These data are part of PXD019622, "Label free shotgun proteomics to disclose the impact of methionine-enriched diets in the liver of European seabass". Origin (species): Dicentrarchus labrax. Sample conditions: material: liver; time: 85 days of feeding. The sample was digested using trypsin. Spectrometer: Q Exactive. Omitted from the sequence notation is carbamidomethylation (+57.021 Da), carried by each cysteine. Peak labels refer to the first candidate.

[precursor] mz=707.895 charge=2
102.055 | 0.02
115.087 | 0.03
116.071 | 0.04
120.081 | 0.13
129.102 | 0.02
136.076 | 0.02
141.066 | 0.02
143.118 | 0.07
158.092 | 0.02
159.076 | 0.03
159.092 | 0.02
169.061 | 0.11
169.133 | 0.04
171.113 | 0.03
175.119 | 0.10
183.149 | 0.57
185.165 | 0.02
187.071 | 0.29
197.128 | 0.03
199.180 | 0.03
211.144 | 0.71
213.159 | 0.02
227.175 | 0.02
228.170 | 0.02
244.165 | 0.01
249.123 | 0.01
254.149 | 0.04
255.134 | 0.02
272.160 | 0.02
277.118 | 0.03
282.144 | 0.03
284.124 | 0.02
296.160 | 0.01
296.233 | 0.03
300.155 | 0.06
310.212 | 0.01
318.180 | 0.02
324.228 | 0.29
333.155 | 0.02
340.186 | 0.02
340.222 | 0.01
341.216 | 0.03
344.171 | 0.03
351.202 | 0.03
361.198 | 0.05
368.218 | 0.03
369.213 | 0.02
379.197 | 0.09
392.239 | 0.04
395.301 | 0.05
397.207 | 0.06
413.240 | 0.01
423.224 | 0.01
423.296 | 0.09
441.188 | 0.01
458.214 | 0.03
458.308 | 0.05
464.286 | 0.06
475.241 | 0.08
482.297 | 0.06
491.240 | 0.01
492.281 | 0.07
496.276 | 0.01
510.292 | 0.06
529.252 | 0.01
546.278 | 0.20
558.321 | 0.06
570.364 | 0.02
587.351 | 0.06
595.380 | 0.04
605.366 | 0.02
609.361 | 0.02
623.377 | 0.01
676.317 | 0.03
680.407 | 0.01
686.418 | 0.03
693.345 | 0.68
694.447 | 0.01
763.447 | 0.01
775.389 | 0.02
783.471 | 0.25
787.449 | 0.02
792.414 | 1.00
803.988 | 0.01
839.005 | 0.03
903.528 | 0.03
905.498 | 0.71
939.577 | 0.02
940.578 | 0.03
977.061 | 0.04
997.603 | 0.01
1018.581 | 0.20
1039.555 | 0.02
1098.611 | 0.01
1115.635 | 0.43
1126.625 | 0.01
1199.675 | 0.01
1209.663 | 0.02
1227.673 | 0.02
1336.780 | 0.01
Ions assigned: 792.414 y6, 905.498 y7, 211.144 internal LP, 693.345 y5, 183.149 internal LP-28, 1115.635 y9, 324.228 internal LPL, 187.071 b2, 546.278 y4, 1018.581 y8, 120.081 immonium F, 169.061 b2-18, 175.119 y1, 379.197 b4-18, 423.296 internal PLIV, 475.241 y3, 143.118 internal GL-28, 492.281 b5-18, 510.292 b5, 558.321 y9^2, 300.155 b3, 397.207 b4, 482.297 a5, 361.198 y2, 595.380 a6, 344.171 y2-17, 458.214 y3-17, 282.144 b3-18, 159.076 a2, 199.180 internal LI-28, 676.317 y5-17, 171.113 internal GL, 185.165 internal IV-28, 158.092 y1-17, 159.092 immonium W, 272.160 a3, 213.159 internal IV, 227.175 internal LI, 369.213 a4, 570.364 internal PLIVF, 102.055 a1, 318.180 internal VFA, 333.155 internal FAN, 775.389 y6-17, 605.366 b6-18, 623.377 b6, 1098.611 y9-17, 529.252 y4-17
Putative IDs: {"EGLPLIVFANWR": "very strong, 99%"}
PTMs: none
Chemical formula: C68H103N17O16
Calculated monoisotopic mass: 1413.7769 Da
Bonds covered: 10 of 11
Taxon: Dicentrarchus labrax